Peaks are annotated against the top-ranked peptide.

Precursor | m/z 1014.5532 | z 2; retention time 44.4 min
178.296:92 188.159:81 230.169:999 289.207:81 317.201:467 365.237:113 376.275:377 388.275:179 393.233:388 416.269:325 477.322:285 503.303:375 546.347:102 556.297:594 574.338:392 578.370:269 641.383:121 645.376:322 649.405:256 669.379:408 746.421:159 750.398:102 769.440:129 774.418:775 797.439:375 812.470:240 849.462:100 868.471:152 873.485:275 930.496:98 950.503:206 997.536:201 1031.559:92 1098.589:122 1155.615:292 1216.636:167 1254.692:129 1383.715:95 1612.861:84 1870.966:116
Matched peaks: 376.275: y1; 477.322: y2; 578.370: y3; 649.405: y4; 812.470: y5; 997.536: y7; 1098.589: y8; 1155.615: y9; 1254.692: y10; 1383.715: y11; 317.201: b1; 416.269: b2; 503.303: b3; 574.338: b4; 645.376: b5; 774.418: b6; 873.485: b7; 930.496: b8; 1031.559: b9; 1216.636: b11; 289.207: a1; 388.275: a2; 546.347: a4; 746.421: a6; 230.169: whole tag
Candidates, best first:
1) (tmt)-SVSAAEVGTGQYATTK(tmt) [99%]
Formula: C82[13C]8H148N20[15N]2O30 | Monoisotopic mass: 2027.0941 Da | Mass error: -1.1 ppm | Explained intensity: 70% | Bonds covered: 14 of 15 | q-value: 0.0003 | Observed mass: 2027.092 Da

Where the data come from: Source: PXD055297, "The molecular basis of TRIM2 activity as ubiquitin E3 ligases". The study's record names Homo sapiens and Mus musculus. The sample: method: TMT isobaric labelling, high pH reversed-phase fractionation, nanoLC-MS/MS DDA; fraction: fraction 11. Proteolysis: trypsin. Peptide fragmentation: HCD.